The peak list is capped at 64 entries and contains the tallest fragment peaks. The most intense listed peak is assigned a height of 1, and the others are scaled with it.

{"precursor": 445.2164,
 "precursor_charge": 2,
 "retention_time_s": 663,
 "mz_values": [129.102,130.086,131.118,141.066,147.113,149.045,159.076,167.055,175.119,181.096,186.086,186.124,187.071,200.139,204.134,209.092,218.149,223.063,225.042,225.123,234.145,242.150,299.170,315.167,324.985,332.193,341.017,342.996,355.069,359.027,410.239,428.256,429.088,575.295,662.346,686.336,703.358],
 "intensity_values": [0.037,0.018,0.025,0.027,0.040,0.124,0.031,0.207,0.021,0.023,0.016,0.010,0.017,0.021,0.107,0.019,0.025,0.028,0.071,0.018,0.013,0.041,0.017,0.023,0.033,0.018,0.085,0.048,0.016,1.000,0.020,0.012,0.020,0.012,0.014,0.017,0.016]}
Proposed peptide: GEQDELAK - probable
Calculated monoisotopic mass: 888.4189 Da
Share of listed intensity explained: 10%
Neutral mass: 888.418 Da
Peak assignments:
- y1, 147.113
- y2, 218.149
- y5, 575.295
- y6, 703.358
- b2, 187.071
- y1-H2O, 129.102
- y1-NH3, 130.086
- y2-H2O, 200.139
- y6-NH3, 686.336
- a2, 159.076

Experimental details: The enzyme used for digestion was trypsin. Instrument: Q Exactive (fragmentation by HCD).